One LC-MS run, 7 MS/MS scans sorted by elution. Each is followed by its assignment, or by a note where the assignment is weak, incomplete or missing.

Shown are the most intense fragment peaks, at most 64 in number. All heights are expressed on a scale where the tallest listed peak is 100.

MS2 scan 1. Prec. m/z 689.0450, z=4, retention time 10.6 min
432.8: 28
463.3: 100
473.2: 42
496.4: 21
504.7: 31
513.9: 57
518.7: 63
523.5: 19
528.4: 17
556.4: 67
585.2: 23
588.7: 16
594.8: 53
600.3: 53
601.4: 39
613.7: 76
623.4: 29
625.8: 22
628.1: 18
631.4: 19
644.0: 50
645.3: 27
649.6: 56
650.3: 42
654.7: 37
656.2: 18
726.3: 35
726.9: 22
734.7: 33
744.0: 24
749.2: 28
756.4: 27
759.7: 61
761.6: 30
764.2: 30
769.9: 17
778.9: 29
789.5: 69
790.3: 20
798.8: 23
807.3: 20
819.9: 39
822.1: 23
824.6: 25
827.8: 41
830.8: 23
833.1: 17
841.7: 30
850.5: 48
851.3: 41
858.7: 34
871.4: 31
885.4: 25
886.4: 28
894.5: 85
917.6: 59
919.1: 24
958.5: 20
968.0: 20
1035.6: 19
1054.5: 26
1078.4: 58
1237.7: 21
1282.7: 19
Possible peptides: no reliable match

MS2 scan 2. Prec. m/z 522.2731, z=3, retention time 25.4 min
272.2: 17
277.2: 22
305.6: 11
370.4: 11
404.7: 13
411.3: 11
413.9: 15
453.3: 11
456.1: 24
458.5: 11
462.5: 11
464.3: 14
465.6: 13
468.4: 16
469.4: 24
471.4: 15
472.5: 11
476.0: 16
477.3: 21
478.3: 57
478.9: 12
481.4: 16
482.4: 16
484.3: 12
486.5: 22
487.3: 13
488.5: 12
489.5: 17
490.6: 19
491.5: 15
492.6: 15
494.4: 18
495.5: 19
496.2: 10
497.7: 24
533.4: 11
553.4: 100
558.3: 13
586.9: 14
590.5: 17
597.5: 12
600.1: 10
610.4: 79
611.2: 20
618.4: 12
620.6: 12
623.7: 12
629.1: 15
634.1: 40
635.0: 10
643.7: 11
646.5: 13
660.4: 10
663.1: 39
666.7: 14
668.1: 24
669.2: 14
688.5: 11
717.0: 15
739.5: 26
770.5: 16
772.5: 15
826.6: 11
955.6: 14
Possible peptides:
- GPAK[+57.0215]GEASAEGPPLAR | 35%
- [+57.0215]-GPAKGEASAEGPPLAR | 25%
- GPAKGE[+57.0215]ASAEGPPLAR | 15%
The doubt is over which residue is modified.
Annotated peaks for the leading candidate: b4 = 411.3 | b9²⁺ = 413.9 | b10²⁺ = 478.3 | y5 = 553.4 | y6 = 610.4 | y6 isotope = 611.2 | b14²⁺ = 660.4 | y7 = 739.5 | b10 = 955.6

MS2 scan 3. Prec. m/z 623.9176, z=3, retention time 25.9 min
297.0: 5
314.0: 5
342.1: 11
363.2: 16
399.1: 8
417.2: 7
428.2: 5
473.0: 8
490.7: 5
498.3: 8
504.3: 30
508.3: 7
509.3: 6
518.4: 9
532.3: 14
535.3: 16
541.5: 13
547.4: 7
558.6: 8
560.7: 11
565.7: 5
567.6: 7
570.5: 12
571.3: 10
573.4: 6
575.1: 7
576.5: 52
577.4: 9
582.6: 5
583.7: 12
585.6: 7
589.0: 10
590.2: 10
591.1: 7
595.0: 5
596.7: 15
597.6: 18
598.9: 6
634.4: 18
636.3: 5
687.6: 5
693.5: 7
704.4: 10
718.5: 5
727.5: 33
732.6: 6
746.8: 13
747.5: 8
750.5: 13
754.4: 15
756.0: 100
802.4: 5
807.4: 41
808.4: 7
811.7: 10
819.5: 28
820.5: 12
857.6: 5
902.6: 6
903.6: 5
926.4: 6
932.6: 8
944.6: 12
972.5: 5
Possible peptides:
- [+27.9949]-DSEGWDHAHGGGTGDTSR | 75%
- DS[+27.9949]EGWDHAHGGGTGDTSR | 10%
The doubt is over which residue is modified.
Annotated peaks for the leading candidate: b3-H2O = 342.1 | y3 = 363.2 | b4-H2O = 399.1 | b4 = 417.2 | b7²⁺ = 428.2 | y10²⁺ = 473.0 | y15³⁺ = 504.3 | y11²⁺ = 508.3 | b9²⁺ = 532.3 | y5 = 535.3 | b10²⁺ = 560.7 | y17³⁺ or y12²⁺ = 576.5 | y13²⁺ = 634.4 | y6 = 636.3 | y14²⁺ = 727.5 | y15-H2O²⁺ = 746.8 | y8 = 750.5 | b15²⁺ = 754.4 | y15²⁺ = 756.0 | y9 = 807.4 | y9 isotope = 808.4 | b8 = 926.4 | y10 = 944.6

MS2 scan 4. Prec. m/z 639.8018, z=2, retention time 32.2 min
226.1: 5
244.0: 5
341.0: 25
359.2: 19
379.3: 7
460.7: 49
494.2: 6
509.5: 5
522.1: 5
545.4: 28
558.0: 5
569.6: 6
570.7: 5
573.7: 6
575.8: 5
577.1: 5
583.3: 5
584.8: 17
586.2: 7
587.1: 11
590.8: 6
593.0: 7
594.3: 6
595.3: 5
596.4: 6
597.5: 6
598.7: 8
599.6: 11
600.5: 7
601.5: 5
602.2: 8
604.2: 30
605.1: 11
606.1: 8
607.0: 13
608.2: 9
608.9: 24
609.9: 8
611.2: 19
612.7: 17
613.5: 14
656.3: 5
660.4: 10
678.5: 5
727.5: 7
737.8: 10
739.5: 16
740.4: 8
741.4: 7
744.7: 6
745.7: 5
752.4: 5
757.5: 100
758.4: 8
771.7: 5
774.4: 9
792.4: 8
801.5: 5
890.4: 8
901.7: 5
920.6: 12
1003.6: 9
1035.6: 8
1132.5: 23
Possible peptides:
- [+27.9949]-SQDYPDRLEK | 75%
- S[+27.9949]QDYPDRLEK | 5%
The doubt is over which residue is modified.
Annotated peaks for the leading candidate: b2-H2O = 226.1 | b2 = 244.0 | b3-H2O = 341.0 | b3 = 359.2 | y6²⁺ = 379.3 | y7²⁺ = 460.7 | a4 = 494.2 | b4 = 522.1 | y4 = 545.4 | b5-NH3 = 602.2 | y5 = 660.4 | y6-H2O = 739.5 | y6 = 757.5 | y6 isotope = 758.4 | b7 = 890.4 | y7 = 920.6 | b8 = 1003.6 | y8 = 1035.6 | b9 = 1132.5

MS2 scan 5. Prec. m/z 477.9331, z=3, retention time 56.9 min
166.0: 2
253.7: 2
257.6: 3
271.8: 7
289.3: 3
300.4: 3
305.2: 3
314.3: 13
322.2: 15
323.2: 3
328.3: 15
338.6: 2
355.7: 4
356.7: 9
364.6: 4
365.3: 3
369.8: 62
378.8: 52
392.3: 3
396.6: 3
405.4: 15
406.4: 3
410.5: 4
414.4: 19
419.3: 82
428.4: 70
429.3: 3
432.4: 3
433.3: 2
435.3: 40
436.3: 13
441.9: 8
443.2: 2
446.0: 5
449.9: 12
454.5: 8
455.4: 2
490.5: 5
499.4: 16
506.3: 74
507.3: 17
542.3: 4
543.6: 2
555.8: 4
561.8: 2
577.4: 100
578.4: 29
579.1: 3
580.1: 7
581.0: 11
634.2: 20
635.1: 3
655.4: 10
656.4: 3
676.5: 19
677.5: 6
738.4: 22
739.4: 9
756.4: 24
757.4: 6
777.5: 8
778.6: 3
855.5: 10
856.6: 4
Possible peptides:
- [+27.9949]-HGRYLTVAAIFR | 65%
Annotated peaks: b1 = 166.0 | y4²⁺ = 253.7 | y2-NH3 = 305.2 | y2 = 322.2 | b5²⁺ = 328.3 | b6-H2O²⁺ = 369.8 | b6²⁺ = 378.8 | b7-H2O²⁺ = 419.3 | b7²⁺ = 428.4 | y3 = 435.3 | y3 isotope = 436.3 | b9²⁺ = 499.4 | y4 = 506.3 | y4 isotope = 507.3 | b4 = 542.3 | y5 = 577.4 | y5 isotope = 578.4 | y11²⁺ = 634.2 | b5 = 655.4 | b5 isotope = 656.4 | y6 = 676.5 | y6 isotope = 677.5 | b6-H2O = 738.4 | b6-H2O isotope = 739.4 | b6 = 756.4 | b6 isotope = 757.4 | y7 = 777.5 | y7 isotope = 778.6 | b7 = 855.5 | b7 isotope = 856.6

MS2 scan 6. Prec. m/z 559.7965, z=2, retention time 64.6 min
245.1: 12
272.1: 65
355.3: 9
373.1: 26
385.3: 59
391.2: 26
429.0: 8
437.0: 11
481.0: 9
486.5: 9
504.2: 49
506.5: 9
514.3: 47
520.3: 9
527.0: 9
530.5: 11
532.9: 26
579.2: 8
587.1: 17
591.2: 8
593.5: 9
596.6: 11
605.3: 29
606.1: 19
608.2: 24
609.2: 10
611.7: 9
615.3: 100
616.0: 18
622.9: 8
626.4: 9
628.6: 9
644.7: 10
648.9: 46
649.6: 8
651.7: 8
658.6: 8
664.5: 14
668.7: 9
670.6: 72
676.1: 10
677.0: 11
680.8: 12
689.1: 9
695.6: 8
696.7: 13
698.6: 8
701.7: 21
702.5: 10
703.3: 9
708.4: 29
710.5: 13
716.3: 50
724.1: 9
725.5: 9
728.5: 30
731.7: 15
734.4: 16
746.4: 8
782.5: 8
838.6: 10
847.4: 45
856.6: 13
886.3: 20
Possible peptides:
- [+27.9949]-FSQLTELPR | 85%
Annotated peaks: b2-H2O = 245.1 | y2 = 272.1 | b3-H2O = 373.1 | y3 = 385.3 | b3 = 391.2 | y7²⁺ = 429.0 | b4 = 504.2 | y4 = 514.3 | b5 = 605.3 | y5 = 615.3 | b6-H2O = 716.3 | y6 = 728.5 | b6 = 734.4 | b7 = 847.4 | y7 = 856.6

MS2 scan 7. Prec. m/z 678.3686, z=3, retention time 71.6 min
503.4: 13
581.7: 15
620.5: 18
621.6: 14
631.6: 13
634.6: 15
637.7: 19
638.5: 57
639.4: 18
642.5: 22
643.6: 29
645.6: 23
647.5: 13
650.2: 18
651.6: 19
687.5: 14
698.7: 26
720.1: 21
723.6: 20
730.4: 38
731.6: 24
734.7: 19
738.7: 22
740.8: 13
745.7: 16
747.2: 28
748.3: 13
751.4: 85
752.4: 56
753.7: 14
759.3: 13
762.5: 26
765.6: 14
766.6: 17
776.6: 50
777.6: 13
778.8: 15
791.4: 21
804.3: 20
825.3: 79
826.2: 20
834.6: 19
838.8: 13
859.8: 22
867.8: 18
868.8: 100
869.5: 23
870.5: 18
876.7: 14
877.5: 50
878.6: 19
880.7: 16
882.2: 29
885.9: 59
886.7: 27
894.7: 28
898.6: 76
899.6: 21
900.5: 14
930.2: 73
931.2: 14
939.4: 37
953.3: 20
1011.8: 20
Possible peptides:
- [+27.9949]-LRSPGVLFLQFGEETRR | 75%
Annotated peaks: b6 = 638.5 | b6 isotope = 639.4 | y11²⁺ = 698.7 | b7 = 751.4 | y13²⁺ = 776.6 | y14²⁺ = 825.3 | y15²⁺ = 868.8 | b8 = 898.6 | b8 isotope = 899.6 | b16²⁺ = 930.2 | b9 = 1011.8

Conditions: Organisms in this study: Mus musculus and Rattus norvegicus. Sample details: material: brain membrane fraction; treatment: affinity purification with anti-RTN4R; method: Orbitrap Elite, CID top10. The protease here was trypsin. Fragment m/z values are accurate only to about 0.5.